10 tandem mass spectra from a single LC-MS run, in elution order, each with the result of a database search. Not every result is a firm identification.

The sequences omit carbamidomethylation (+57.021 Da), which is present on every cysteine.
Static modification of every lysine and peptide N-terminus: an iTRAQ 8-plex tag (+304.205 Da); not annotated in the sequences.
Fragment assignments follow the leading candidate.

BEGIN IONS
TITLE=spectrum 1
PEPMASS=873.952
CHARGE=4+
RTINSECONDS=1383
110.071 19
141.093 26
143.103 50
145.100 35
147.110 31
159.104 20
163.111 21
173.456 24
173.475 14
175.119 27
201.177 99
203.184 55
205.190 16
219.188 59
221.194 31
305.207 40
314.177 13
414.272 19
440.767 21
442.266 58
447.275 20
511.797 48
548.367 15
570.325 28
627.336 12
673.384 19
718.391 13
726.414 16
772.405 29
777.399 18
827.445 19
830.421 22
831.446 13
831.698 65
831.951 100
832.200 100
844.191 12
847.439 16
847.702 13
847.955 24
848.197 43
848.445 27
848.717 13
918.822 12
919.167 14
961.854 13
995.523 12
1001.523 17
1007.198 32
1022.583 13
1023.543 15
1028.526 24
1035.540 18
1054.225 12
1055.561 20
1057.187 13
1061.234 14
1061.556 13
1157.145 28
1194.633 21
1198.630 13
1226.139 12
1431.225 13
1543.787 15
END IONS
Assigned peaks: y1 +R 175.119, y5^2 447.275, y6 +E 1022.583, y6^2 511.797, y8 +GD 1194.633, b1 +H 442.266, b2 +Q 570.325, b3^2 +G 314.177, b4 +V 726.414, b7-H2O 995.523, a1 414.272, immonium H 110.071
First choice: HQGVMVGMGQKDCYVGDEAQSKR [strong]
Molecular formula: C126[13C]21H242N43[15N]3O45S3; Explained intensity: 17%; Bonds covered: 8 of 22; Observed mass: 3491.779 Da

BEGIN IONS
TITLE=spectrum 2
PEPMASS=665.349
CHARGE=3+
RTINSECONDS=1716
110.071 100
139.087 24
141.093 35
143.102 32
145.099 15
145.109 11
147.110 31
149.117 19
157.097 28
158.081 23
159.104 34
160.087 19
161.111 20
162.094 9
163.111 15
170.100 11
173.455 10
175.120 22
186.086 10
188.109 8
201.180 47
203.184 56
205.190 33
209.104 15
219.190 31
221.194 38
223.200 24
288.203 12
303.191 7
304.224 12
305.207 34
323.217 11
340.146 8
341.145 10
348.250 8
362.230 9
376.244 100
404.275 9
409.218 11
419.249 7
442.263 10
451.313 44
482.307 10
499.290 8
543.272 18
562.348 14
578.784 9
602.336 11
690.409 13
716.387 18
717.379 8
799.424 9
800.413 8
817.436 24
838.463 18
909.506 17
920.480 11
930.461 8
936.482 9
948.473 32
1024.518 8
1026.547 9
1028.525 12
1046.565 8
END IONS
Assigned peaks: y1 +K 451.313, y4 +MQQ 838.463, y5 +A 909.506, y6 +H 1046.565, b1 +A 376.244, b3 +PE 602.336, b4 +N 716.387, b5 +T 817.436, b6 +M 948.473, b7^2 +H 543.272, b8^2 +A 578.784, y2-NH3 562.348, y3-NH3 690.409, b5-H2O 799.424, b5-NH3 800.413, b6-H2O 930.461, a1 348.250, a6 920.480, int(PEN) 341.145, immonium H 110.071
First choice: APENTMHAMQQK [very strong]
Molecular formula: C70[13C]14H140N24[15N]2O25S2; Explained intensity: 37%; Bonds covered: 8 of 11; Observed mass: 1993.025 Da

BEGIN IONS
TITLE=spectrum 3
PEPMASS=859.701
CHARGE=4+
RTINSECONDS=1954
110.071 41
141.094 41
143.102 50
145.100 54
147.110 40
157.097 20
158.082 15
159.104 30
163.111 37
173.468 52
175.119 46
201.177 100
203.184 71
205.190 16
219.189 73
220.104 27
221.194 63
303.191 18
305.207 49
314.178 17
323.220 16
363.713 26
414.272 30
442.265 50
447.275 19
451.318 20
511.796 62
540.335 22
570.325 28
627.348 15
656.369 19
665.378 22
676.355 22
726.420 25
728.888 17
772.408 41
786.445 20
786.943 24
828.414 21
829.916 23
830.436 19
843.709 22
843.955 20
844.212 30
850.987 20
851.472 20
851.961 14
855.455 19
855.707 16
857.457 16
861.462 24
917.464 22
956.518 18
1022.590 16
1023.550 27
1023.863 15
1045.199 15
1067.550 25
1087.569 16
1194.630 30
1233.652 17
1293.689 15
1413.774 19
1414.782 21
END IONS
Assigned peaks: y1 +R 175.119, y5^2 447.275, y6 +E 1022.590, y6^2 511.796, y8 +GD 1194.630, y9 +V 1293.689, y10^2 +Y 728.888, y11^2 +S 772.408, y12^2 +D 829.916, b1 +H 442.265, b2 +Q 570.325, b3 +G 627.348, b3^2 314.178, b4 +V 726.420, b4^2 363.713, b5 +M 857.457, b6 +V 956.518, a1 414.272, parent-NH3^4 855.455, immonium H 110.071, parent-NH3^4 M+1 855.707
First choice: HQGVMVGM[+15.9949]GQKDSYVGDEAQSKR [strong]
Molecular formula: C124[13C]21H239N42[15N]3O46S2; Explained intensity: 31%; Bonds covered: 14 of 22; Observed mass: 3434.775 Da

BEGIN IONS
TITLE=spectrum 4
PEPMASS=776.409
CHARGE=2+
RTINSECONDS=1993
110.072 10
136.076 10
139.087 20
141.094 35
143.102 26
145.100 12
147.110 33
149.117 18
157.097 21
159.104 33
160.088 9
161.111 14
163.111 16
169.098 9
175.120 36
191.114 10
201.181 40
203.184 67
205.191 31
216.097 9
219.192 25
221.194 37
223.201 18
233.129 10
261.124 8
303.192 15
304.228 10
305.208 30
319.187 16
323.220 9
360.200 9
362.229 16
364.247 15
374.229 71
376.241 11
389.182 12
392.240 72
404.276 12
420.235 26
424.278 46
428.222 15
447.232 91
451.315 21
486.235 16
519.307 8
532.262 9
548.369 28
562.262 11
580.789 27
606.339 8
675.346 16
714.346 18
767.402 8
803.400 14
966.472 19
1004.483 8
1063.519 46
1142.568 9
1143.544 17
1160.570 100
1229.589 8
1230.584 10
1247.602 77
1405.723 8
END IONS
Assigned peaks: y1 +R 175.120, y3 +QG 360.200, y4 +S 447.232, y5 +D 562.262, y6 +L 675.346, y7 +Q 803.400, y8 +Y 966.472, y9 +P 1063.519, y9^2 532.262, y10 +P 1160.570, y10^2 580.789, b1 +S 392.240, y10-H2O 1142.568, y10-NH3 1143.544, a1 364.247, parent-H2O^2 767.402, int(PYQ) 389.182, int(PPYQ) 486.235, int(PPYQLD) 714.346, immonium Y 136.076
First choice: SPPYQLDSQGR [very strong]
Molecular formula: C60[13C]7H106N19[15N]O22; Explained intensity: 37%; Bonds covered: 9 of 10; Observed mass: 1550.803 Da

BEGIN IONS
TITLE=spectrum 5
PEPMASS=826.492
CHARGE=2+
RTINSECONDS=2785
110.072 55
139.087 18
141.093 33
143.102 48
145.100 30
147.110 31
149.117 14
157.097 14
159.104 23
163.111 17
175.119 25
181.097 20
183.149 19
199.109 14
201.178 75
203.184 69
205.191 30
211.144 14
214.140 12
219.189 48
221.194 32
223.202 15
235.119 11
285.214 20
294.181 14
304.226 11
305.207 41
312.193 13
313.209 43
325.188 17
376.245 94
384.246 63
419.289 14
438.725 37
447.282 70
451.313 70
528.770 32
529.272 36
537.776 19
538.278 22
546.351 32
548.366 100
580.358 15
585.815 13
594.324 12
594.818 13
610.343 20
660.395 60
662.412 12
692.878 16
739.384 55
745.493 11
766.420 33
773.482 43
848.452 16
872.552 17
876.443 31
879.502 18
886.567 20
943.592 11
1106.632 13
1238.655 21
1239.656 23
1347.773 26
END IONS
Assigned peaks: y1 +K 451.313, y2 +E 580.358, y4 +GE 766.420, y5 +L 879.502, y7 +NL 1106.632, b1 +A 376.245, b2 +A 447.282, b3 +V 546.351, b4 +N 660.395, b5 +L 773.482, b6 +L 886.567, b7 +G 943.592, a2 419.289
First choice: AAVNLLGEEK [very strong]
Molecular formula: C59[13C]14H126N18[15N]2O22; Explained intensity: 26%; Bonds covered: 9 of 9; Observed mass: 1650.969 Da

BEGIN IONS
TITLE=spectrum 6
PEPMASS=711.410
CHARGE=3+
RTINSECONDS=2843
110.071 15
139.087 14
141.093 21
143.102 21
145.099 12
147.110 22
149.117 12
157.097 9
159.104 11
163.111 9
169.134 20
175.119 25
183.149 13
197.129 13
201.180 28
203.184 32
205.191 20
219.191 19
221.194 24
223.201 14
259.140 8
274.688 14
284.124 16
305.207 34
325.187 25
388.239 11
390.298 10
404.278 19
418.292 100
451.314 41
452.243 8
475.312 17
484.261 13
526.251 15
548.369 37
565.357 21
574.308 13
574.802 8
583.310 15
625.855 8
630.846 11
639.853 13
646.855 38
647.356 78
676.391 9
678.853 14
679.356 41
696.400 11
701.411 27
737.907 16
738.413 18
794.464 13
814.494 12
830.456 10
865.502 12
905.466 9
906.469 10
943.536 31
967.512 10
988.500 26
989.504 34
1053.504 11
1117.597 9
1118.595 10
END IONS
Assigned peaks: y1 +K 451.314, y2 +N 565.357, y4 +TQ 794.464, y5 +A 865.502, b1 +L 418.292, b4 +PGE 701.411, b5 +L 814.494, b6 +E 943.536, y3-NH3 676.391, a1 390.298, int(PGE) 284.124, int(PVQ) 325.187, int(PGELE) 526.251
First choice: LPGELEPVQATQNK [very strong]
Molecular formula: C80[13C]14H158N24[15N]2O29; Explained intensity: 26%; Bonds covered: 8 of 13; Observed mass: 2131.208 Da

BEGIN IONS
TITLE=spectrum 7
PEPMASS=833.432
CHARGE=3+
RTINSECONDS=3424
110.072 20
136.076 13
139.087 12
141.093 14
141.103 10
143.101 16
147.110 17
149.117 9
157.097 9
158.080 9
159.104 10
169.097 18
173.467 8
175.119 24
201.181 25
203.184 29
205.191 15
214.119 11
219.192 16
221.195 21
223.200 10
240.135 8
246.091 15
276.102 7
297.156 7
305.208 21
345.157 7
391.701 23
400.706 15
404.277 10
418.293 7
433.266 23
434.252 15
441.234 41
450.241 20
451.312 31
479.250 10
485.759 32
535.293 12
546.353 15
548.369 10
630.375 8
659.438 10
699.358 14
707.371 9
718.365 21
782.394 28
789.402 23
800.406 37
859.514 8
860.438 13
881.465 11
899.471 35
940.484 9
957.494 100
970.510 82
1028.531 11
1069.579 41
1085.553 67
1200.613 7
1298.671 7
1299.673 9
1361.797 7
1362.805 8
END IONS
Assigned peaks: y1 +R 175.119, y7 718.365, y8 +A 789.402, y9 +A 860.438, y10 +P 957.494, y10^2 479.250, y11 +A 1028.531, y12 +G 1085.553, y14 +NV 1298.671, b4 699.358, b5 +T 800.406, b6 +V 899.471, b7 +A 970.510, b8 +V 1069.579, b9 +M 1200.613, b5-H2O 782.394, b6-H2O 881.465, int(AP-CO) 141.103, int(VG) 157.097, int(AP) 169.097, int(NV) 214.119, int(APA) 240.135, int(MN) 246.091, int(GAPA) 297.156, int(VMN) 345.157, immonium Y 136.076, y14 M+1 1299.673
First choice: SGSYTVAVMNVGAPAAGMNAAVR [very strong]
Molecular formula: C99[13C]7H176N31[15N]O33S2; Explained intensity: 53%; Bonds covered: 13 of 22; Observed mass: 2497.274 Da

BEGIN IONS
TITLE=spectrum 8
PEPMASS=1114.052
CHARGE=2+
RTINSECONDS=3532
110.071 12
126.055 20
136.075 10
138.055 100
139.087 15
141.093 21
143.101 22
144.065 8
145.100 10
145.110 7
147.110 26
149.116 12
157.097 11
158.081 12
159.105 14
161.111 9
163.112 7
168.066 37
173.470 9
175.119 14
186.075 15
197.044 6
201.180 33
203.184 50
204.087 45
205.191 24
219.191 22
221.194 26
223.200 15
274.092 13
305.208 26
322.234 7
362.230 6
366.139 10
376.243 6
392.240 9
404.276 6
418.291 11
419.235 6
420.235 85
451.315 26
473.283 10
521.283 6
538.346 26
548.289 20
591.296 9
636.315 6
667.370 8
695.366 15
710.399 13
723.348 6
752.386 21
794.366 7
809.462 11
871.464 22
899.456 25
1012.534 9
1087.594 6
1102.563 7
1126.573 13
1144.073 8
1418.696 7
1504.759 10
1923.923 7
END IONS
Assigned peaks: y1 +R 175.119, y4 +VAQ 473.283, y10 1102.563, y14 1504.759, b1 +D 420.235, b3 +ES 636.315, b4 +S 723.348, a1 392.240, a2 521.283, immonium Y 136.075
First choice: DESSPYAAMLAAQDVAQR [strong]
Molecular formula: C87[13C]7H151N26[15N]O33S; Explained intensity: 15%; Bonds covered: 6 of 17; Observed mass: 2226.089 Da

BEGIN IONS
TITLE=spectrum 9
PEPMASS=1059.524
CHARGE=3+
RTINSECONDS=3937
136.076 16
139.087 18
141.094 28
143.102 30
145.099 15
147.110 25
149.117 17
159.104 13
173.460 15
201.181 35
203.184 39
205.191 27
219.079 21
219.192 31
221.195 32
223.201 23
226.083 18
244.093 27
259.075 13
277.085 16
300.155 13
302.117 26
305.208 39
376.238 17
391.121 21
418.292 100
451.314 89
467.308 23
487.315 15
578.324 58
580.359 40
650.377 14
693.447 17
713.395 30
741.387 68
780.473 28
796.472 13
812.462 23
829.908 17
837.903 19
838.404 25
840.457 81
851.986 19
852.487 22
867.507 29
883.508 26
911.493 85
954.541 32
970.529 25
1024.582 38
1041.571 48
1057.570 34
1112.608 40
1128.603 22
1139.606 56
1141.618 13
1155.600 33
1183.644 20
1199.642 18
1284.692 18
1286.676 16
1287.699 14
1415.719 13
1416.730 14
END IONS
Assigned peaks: y1 +K 451.314, y2 +E 580.359, y10 1284.692, b1 +L 418.292, b2 +C 578.324, b3 +Y 741.387, b4 +V 840.457, b5 +A 911.493, b6 +L 1024.582, b7 +D 1139.606, b8 +F 1286.676, b9 +E 1415.719, a3 713.395, a4 812.462, int(ALD) 300.155, immonium Y 136.076, b9 M+1 1416.730
First choice: LCYVALDFENEM[+15.9949]SMAAASSSVEK [weak]; alternatively LCYVALDFENEMSM[+15.9949]AAASSSVEK [weak]
Same sequence; the site is what is uncertain.
Observed mass: 3175.550 Da

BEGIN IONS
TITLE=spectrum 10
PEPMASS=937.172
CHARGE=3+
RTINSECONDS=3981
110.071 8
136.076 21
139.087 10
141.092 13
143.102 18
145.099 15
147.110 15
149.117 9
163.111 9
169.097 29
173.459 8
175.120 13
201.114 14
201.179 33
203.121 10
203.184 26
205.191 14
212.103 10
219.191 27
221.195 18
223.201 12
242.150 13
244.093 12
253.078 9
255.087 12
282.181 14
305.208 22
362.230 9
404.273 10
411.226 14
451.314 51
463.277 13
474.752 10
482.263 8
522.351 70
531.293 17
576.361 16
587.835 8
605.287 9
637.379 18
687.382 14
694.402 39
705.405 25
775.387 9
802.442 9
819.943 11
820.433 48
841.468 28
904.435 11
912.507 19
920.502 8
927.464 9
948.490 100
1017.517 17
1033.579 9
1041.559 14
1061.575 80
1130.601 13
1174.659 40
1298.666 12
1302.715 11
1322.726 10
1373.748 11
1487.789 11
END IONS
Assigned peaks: y1 +K 451.314, y2 +A 522.351, b1 +G 362.230, b2 +T 463.277, b3 +L 576.361, b4 +E 705.405, b5 +D 820.433, b6 +Q 948.490, b7 +I 1061.575, b8 +I 1174.659, b9 +Q 1302.715, b10 +A 1373.748, b11 +N 1487.789, a7 1033.579, int(PAL) 282.181, tag ion 305.208
First choice: GTLEDQIIQANPALEAFGNAK selected as M+1 [strong]
Molecular formula: C110[13C]14H202N32[15N]2O39; Explained intensity: 43%; Bonds covered: 13 of 20; Observed mass: 2808.494 Da (M+1 peak)

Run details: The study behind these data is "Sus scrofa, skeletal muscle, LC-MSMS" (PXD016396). The sample was taken from Sus scrofa domesticus. The peptides result from digestion with trypsin. Instrument: Orbitrap Fusion (fragmentation by HCD).